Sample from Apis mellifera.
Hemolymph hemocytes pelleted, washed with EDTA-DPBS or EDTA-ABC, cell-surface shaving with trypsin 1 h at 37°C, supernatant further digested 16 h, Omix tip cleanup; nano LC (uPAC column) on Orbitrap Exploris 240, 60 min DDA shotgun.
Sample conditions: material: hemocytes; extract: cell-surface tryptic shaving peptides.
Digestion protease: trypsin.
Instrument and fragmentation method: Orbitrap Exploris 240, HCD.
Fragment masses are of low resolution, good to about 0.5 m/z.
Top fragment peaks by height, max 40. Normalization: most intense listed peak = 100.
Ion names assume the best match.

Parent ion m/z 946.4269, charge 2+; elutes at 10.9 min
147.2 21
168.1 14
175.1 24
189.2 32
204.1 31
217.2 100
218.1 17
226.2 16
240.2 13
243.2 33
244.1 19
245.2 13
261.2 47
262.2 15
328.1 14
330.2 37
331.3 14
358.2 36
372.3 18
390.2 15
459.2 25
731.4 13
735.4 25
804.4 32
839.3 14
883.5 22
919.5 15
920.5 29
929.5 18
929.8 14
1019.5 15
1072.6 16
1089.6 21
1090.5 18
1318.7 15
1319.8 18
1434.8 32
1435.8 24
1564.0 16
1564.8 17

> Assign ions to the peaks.
y1 147.2, y2 261.2, y3 390.2, y6 804.4, y7 919.5, y9 1089.6, y11 1318.7, b2 217.2, b3 330.2, b4 459.2, y2-H2O 243.2, y3-H2O 372.3, y9-NH3 1072.6, a2 189.2, y9 13C 1090.5

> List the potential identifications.
  SEIEDTQAVDREEENK [almost certain]

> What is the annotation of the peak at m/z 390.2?
m/z 390.2 corresponds to y3, i.e. the last 3 residues (ENK), charge 1+.

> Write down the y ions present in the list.
y1, y2, y3, y6, y7, y9 and y11.

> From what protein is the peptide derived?
Chromobox protein homolog 5 (727263, A0A7M7LIJ1), residues 76 to 91.